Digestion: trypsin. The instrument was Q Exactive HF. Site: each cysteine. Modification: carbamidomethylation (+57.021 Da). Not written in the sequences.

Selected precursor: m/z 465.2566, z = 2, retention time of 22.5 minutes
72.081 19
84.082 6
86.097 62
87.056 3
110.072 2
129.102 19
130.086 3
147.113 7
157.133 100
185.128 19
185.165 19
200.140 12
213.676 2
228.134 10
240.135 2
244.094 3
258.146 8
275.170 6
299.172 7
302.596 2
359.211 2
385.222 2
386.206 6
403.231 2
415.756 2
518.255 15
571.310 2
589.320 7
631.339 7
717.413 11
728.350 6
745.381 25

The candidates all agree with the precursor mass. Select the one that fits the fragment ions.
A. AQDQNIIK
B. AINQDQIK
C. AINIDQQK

Chosen: C (AINIDQQK). A count of matched b and y ions gives 1 for A, 5 for B and 8 for C.

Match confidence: confident
Fragment annotation: 84.082 [immonium K-NH3], 86.097 [immonium L/I], 87.056 [immonium N], 129.102 [y1-H2O], 130.086 [y1-NH3], 147.113 [y1], 157.133 [a2], 185.128 [b2], 200.140 [internal-IN-CO], 228.134 [internal-IN], 244.094 [internal-DQ], 258.146 [y2-NH3], 275.170 [y2], 299.172 [b3], 386.206 [y3-NH3], 403.231 [y3], 518.255 [y4], 631.339 [y5], 728.350 [y6-NH3], 745.381 [y6]